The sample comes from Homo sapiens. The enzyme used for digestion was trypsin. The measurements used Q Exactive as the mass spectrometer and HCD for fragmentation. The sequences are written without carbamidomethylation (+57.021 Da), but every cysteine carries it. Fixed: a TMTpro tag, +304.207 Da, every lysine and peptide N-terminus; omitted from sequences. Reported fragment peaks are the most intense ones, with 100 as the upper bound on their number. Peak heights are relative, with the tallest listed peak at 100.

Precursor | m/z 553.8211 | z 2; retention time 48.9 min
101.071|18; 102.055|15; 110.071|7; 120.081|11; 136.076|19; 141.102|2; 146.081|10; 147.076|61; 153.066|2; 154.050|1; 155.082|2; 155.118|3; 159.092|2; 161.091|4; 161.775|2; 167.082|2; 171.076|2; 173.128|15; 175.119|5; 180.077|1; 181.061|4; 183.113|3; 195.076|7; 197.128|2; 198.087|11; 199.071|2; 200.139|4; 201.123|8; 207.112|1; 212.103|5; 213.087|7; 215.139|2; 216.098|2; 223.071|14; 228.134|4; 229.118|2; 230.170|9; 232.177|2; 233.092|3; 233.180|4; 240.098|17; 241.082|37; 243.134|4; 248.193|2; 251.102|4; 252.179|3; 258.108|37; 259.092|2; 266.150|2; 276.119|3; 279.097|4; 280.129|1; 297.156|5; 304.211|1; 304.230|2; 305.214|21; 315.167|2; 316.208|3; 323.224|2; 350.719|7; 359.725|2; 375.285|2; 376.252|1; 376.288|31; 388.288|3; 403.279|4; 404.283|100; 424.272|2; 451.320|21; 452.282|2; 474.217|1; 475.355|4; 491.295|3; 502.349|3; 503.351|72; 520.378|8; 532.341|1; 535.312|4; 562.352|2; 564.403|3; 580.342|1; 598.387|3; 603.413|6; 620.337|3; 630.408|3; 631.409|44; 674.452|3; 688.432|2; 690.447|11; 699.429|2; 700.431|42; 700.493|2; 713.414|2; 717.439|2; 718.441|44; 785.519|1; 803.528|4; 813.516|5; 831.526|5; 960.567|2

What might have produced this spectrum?
#1 VVQSLEQ (98%)

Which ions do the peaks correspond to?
[(404.283, "b1"), (503.351, "b2"), (147.076, "y1"), (631.409, "b3"), (718.441, "b4"), (700.431, "b4-H2O"), (258.108, "y2-H2O"), (376.288, "a1"), (305.214, "tag ion"), (101.071, "immonium Q"), (173.128, "int SL-CO"), (102.055, "immonium E"), (690.447, "a4"), (198.087, "int QS-H2O"), (201.123, "int SL"), (603.413, "a3"), (813.516, "b5-H2O"), (831.526, "b5"), (297.156, "int VQS-H2O"), (475.355, "a2"), (228.134, "int VQ"), (803.528, "a5"), (243.134, "int LE"), (200.139, "int VQ-CO"), (276.119, "y2"), (183.113, "int SL-H2O"), (960.567, "b6"), (215.139, "int LE-CO"), (315.167, "int VQS"), (216.098, "int QS"), (259.092, "y2-NH3")]

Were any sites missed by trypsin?
Zero.

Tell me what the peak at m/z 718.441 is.
The m/z 718.441 peak is b4, meaning the first 4 residues (VVQS), charge 1+.

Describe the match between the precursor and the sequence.
The deviation from the calculated m/z of 553.8225 is -2.5 ppm.